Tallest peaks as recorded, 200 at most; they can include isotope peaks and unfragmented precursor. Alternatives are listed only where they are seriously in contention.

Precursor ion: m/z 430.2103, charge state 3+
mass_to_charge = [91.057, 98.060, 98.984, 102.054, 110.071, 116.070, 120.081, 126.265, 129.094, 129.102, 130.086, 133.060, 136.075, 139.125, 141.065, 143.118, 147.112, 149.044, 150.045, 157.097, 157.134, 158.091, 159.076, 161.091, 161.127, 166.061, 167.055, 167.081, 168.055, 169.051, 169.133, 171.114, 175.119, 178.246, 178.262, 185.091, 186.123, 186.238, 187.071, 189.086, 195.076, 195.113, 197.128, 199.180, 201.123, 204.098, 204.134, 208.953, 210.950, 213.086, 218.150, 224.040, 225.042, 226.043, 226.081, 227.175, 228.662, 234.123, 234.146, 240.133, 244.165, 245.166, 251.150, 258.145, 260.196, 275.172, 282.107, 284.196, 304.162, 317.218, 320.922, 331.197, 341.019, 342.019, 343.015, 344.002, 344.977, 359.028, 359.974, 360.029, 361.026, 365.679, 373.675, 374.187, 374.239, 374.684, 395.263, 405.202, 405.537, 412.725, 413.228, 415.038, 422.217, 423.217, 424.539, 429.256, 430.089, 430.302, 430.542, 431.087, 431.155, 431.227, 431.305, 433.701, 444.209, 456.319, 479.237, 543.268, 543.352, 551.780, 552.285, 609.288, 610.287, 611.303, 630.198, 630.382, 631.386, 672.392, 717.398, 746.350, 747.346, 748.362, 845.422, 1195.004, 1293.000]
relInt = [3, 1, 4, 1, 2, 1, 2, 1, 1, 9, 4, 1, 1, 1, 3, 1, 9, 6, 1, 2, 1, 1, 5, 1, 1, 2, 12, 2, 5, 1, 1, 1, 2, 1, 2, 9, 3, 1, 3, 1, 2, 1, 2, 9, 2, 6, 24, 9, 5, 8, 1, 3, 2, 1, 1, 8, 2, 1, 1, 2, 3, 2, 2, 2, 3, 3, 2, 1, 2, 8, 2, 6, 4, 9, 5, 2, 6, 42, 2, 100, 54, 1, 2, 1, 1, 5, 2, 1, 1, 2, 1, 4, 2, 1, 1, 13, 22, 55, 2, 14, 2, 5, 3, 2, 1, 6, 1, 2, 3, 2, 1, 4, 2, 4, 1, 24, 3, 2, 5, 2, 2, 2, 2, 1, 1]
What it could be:
* GEKEVHGEFEK	0.90
PTMs: none | Explained intensity: 9% | Observed mass: 1287.609 Da
Interpreted peaks: y1 (147.112), y5 (609.288), y6 (746.350), y6++ (373.675), y7 (845.422), y9++ (551.780), b2 (187.071), b4 (444.209), b5 (543.268), b8++ (433.701), y1-H2O (129.102), y1-NH3 (130.086), y2-H2O (258.145), a2 (159.076), precursor-NH3+++ (424.539), imm(E) (102.054), imm(H) (110.071), imm(F) (120.081), y9++ 13C (552.285), y5 13C (610.287)

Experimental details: Protease for the digest: trypsin. Note that fragmentation was by HCD.